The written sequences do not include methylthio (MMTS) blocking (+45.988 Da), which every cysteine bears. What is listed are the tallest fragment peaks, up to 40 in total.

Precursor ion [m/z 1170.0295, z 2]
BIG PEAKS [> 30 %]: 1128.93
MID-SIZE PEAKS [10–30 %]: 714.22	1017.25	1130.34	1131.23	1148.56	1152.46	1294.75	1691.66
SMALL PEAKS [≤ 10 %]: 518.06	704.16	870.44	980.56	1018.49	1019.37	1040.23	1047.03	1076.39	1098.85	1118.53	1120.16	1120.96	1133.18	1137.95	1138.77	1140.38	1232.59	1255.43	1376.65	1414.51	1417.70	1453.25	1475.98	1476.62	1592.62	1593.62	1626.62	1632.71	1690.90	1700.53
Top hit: EGCEAIVDTGTSLM[+15.9949]VGPVDEVR
Est. probability: 90%
Modifications: oxidation on M14; Chemical formula: C95H159N25O37S3; Mass error: -2.0 ppm; Explained intensity: 18%; Species: Homo sapiens; Measured neutral mass: 2338.044 Da
Labelled peaks:
714.22 → y6
870.44 → y8
1017.25 → y9
1130.34 → y10
1476.62 → y14
1690.90 → y16
1131.23 → y10 13C

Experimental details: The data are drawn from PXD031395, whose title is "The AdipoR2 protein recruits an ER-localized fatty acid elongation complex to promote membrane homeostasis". The study covers Caenorhabditis elegans and Homo sapiens. The peptides come from proteins digested with trypsin. Fragmentation | CID. Fragment m/z values are accurate only to about 0.5.